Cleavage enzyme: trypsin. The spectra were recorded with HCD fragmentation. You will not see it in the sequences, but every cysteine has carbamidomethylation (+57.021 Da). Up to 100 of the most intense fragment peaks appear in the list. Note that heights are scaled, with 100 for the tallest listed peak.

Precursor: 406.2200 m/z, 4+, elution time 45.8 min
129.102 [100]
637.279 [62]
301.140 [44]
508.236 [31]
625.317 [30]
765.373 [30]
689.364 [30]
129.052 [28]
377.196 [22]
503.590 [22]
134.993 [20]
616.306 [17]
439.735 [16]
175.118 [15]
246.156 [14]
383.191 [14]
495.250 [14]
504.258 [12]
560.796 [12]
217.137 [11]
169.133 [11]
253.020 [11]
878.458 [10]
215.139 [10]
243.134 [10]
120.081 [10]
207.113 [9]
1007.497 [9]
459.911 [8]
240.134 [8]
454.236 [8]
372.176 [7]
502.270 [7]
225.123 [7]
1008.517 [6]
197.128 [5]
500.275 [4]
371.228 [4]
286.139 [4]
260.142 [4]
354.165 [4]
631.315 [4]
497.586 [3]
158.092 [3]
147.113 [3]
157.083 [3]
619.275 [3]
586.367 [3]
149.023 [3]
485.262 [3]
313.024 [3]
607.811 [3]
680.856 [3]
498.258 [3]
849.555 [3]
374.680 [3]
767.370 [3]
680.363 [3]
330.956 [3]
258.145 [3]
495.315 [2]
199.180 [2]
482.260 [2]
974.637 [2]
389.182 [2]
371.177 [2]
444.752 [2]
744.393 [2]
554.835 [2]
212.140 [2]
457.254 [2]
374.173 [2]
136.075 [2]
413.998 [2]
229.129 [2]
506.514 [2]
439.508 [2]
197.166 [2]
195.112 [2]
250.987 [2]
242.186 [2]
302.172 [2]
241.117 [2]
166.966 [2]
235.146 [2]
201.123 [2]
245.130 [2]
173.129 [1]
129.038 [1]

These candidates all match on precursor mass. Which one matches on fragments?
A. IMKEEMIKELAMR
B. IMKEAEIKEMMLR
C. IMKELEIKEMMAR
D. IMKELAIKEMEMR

C, i.e. IMKELEIKEMMAR.

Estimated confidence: 90%
Interpreted peaks: 158.092 is y1-NH3, 175.118 is y1, 215.139 is internal EL-CO, 217.137 is a2, 225.123 is internal EL-H2O, 229.129 is y2-NH3, 240.134 is internal KE-H2O, 242.186 is internal IK, 243.134 is internal EL, 245.130 is b2, 246.156 is y2, 258.145 is internal KE, 260.142 is internal MK, 354.165 is internal ELE-H2O, 371.177 is internal MKE-H2O, 371.228 is internal KEL, 372.176 is internal ELE, 374.680 is y6-NH3++, 377.196 is y3, 383.191 is y6++, 389.182 is internal MKE, 439.735 is y7++, 459.911 is y11+++, 485.262 is internal ELEI, 495.250 is y8-H2O++, 502.270 is b4, 503.590 is y12+++, 504.258 is y8++, 508.236 is y4, 560.796 is y9++, 616.306 is y10-H2O++, 619.275 is y5-H2O, 625.317 is y10++, 637.279 is y5, 680.363 is y11-H2O++, 680.856 is y11-NH3++, 689.364 is y11++, 744.393 is b6, 765.373 is y6, 878.458 is y7, 1007.497 is y8